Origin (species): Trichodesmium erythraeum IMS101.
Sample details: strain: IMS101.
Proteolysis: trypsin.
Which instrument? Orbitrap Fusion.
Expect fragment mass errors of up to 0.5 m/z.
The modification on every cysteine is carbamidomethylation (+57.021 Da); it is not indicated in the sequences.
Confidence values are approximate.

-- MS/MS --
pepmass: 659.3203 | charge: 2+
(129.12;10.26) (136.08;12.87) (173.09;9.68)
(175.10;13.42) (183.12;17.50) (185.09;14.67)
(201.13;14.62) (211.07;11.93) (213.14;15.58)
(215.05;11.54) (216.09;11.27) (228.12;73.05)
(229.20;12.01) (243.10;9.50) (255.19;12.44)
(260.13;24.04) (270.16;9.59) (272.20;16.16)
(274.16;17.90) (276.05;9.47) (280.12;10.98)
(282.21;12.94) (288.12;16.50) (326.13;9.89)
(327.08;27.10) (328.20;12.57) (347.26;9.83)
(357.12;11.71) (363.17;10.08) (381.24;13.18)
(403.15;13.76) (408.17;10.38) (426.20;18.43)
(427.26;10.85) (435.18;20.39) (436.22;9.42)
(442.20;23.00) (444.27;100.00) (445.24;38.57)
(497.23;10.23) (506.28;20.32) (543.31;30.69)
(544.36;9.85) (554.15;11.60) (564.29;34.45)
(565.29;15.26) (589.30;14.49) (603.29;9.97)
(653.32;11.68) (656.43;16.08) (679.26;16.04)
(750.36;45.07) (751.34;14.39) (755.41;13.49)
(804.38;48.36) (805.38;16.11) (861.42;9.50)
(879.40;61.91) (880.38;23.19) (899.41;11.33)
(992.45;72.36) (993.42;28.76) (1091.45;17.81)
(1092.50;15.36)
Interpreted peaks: 260.13 y(2) | 347.26 y(3) | 444.27 y(4) | 543.31 y(5) | 656.43 y(6) | 755.41 y(7) | 173.09 b(2) | 288.12 b(3) | 403.15 b(4) | 129.12 y(1)-H2O | 564.29 y(10)-H2O²⁺ | 445.24 y(4) M+1 | 544.36 y(5) M+1
Best candidate: DGDDCVIVPSLK
Chance of being right: 99%
PTMs: only the fixed ones | Chemical formula: C55H92N14O21S | Cleavages seen: 9 of 11 | Source protein: 1-Cys peroxiredoxin (Tery_5038, Q10UX6) | Protein positions: 173-184 | Organism: Trichodesmium erythraeum